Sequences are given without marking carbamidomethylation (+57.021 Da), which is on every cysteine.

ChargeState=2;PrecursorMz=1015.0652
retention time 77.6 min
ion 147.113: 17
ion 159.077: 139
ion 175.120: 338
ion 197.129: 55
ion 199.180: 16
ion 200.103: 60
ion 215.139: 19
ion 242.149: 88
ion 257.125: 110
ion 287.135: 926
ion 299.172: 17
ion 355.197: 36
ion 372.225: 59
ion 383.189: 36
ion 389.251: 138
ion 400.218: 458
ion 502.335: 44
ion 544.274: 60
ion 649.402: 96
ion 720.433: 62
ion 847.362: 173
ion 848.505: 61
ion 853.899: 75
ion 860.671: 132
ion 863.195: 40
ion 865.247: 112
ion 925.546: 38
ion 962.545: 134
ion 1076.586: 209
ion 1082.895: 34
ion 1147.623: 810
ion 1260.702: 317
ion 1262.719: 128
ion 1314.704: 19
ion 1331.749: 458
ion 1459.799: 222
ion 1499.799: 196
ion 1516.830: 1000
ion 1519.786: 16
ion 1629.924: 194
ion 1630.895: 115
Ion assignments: 159.077: b2 | 175.120: y1 | 197.129: int. LT-H2O | 200.103: int. AQ | 215.139: int. LT | 242.149: int. QL | 257.125: int. GQA | 287.135: b3 | 299.172: int. IGQ | 372.225: y3-NH3 | 383.189: b4-NH3 | 389.251: y3 | 400.218: b4 | 502.335: y4 | 649.402: y5 | 720.433: y6 | 848.505: y7 | 962.545: y8 | 1076.586: y9 | 1147.623: y10 | 1260.702: y11 | 1314.704: y12-NH3 | 1331.749: y12 | 1459.799: y13 | 1499.799: y14-NH3 | 1516.830: y14 | 1629.924: y15
Proposed peptide: SAQLIGQAIANNQAFLTLR
Confidence: possible
Alternative assignments: SAQLIGQAIANNQAFITLR - possible
These differ only by I and L, which have the same mass.
Observed mass: 2028.116 Da

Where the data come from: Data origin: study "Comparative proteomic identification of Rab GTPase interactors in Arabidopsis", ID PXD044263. Source organism: Arabidopsis thaliana. Liquid-grown seedling roots treated with NAA; DTSSP crosslinking, microsome solubilisation in CHAPS, anti-GFP magnetic bead co-IP; short SDS-PAGE, in-gel trypsin digestion; C18 nanoLC 60 min gradient, Q Exactive HF, top-12 HCD. Sample conditions: strain: Col-0; material: roots; treatment: naphthyl acetic acid; dose: 5 µM; time: 3 days after treatment (17 days growth); medium: 0.3x Murashige and Skoog, 1% sucrose, liquid; extract: anti-GFP co-immunoprecipitation of crosslinked microsomes. Protease for the digest: trypsin.